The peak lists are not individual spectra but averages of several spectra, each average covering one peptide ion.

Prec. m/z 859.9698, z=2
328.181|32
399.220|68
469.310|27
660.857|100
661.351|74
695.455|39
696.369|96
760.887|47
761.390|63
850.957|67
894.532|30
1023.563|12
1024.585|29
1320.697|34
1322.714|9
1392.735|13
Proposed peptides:
1. VVEAPAEEEAPKPKPK	high
Calculated mass: 1717.9251 Da
Share of listed intensity explained: 88%
Cleavages seen: 6 of 15
Residues the ladder does not order: P5-E7, E9-K12, P13-K16
Interpreted peaks: 328.181 -> b3, 399.220 -> b4, 469.310 -> y4, 660.857 -> y12(2+), 661.351 -> y12(2+) iso1, 696.369 -> b7, 760.887 -> y14(2+), 761.390 -> y14(2+) iso1, 850.957 -> p-H2O(2+), 894.532 -> y8, 1023.563 -> y9, 1320.697 -> y12

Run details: The sample analysed here came from Zea mays. Peptide fragmentation: CID.